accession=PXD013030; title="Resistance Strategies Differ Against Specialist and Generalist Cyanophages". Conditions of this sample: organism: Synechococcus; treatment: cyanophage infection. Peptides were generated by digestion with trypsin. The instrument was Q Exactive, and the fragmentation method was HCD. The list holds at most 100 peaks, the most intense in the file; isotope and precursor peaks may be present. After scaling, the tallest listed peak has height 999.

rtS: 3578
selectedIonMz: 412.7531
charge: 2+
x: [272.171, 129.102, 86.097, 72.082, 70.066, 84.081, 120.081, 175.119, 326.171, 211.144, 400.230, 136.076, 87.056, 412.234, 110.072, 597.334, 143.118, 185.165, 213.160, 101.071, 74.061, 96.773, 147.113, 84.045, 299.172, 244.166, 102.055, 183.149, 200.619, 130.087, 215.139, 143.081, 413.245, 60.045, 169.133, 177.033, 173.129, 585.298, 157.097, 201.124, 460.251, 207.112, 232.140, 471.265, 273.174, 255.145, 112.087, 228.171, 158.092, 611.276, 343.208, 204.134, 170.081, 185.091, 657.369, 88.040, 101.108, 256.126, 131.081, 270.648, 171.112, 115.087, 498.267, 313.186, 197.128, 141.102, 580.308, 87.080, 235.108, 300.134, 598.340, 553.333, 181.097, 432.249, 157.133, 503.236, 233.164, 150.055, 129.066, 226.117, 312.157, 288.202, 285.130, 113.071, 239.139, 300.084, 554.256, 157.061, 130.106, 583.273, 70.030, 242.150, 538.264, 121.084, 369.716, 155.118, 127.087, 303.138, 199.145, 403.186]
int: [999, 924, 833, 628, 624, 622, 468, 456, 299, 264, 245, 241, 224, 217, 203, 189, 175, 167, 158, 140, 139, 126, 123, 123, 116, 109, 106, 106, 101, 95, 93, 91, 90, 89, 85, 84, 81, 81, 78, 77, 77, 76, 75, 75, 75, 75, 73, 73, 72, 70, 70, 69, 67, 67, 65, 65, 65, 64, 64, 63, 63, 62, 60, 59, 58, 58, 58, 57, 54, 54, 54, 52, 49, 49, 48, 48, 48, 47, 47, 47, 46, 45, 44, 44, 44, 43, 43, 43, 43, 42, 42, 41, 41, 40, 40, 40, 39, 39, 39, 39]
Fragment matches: {"70.066": "Imm-P", "72.082": "Imm-V", "84.081": "Imm-K-NH3", "86.097": "Imm-L/I", "88.040": "Imm-D", "101.108": "a1", "112.087": "Imm-R-NH3", "158.092": "y1-NH3", "175.119": "y1", "211.144": "b2-NH3", "228.171": "b2", "255.145": "y2-NH3", "272.171": "y2", "273.174": "y2 13C", "299.172": "y5++", "326.171": "PLD internal", "553.333": "b5", "580.308": "y5-NH3", "597.334": "y5", "598.340": "y5 13C"}
ID: KVPLDPR
P(correct): 25%
Close rivals: something else (confidence 75%)